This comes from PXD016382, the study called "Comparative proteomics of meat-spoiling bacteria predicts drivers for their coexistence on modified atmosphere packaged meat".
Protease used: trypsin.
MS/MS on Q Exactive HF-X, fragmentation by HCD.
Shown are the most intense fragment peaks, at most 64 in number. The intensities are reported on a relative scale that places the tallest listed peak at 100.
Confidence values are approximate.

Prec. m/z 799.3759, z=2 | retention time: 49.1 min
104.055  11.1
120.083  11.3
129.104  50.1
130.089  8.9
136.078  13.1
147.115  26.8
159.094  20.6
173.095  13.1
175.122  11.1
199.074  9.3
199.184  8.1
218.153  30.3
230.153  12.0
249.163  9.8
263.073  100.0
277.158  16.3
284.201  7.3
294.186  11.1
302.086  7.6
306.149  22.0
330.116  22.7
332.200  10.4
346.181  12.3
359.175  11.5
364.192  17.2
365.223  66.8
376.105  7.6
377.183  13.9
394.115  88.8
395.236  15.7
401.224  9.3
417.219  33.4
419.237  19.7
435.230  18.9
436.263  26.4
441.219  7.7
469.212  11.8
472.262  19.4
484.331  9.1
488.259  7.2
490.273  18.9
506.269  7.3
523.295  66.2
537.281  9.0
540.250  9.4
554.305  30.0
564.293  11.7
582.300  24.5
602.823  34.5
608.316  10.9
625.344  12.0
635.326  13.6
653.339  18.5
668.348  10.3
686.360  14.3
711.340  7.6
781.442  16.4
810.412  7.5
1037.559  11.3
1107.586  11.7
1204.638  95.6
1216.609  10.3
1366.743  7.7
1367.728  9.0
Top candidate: M[+15.9949]DMPGAEENLVTFK, 0.90
Modified residues: oxidation on M1; Chemical formula: C68H108N16O24S2; Theoretical neutral mass: 1596.7164 Da; Precursor mass error: +13.1 ppm; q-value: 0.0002; Observed mass: 1596.737 Da; Order not fixed by the main ion series: M1-D2, G5-V11
Explained peaks:
147.12 → y1+ +K
294.19 → y2+ +F
395.24 → y3+ +T
1107.59 → y10+
1204.64 → y11+ +P
602.82 → y11++
668.35 → y12++ +M
263.07 → b2+ +M[+15.9949]D
394.12 → b3+ +M
129.10 → y1-H2O+
130.09 → y1-NH3+
277.16 → y2-NH3+
199.07 → b2-CH4SO+
330.12 → b3-CH4SO+
376.11 → b3-H2O+
104.06 → imm(M)
120.08 → imm(F)